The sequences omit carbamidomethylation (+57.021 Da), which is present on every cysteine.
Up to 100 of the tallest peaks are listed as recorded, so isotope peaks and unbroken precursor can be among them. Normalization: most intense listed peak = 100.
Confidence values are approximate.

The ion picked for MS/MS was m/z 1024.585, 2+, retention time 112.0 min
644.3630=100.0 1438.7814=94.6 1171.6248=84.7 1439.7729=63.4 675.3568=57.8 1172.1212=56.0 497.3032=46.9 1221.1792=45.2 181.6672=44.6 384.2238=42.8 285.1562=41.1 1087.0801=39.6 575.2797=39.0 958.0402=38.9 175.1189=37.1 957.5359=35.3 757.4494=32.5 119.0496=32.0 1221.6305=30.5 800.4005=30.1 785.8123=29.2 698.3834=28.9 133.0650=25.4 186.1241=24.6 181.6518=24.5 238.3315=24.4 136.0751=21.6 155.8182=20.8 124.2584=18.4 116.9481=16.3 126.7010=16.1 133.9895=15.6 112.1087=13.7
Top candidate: NVAVLLPDGAELVIPASELK (prob. 90%)
Molecular formula: C93H158N22O29
Calculated mass: 2047.1565 Da
Bond coverage: 6 of 19
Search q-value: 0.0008
Protein: Cation-transporting P-type ATPase B (ctpB, P9WPT9)
Measured neutral mass: 2047.155 Da
Order not fixed by the main ion series: N1-A3, P7-V13, P15-K20
Ions assigned:
186.12,a2
285.16,b3
384.22,b4
497.30,b5
644.36,y6
757.45,y7
1438.78,y14
1439.77,y14 13C

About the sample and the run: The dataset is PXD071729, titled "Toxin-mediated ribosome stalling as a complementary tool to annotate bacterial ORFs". Taxonomy: Mycobacterium tuberculosis H37Rv. Enzyme: trypsin. Tandem mass spectra were obtained on Orbitrap Eclipse.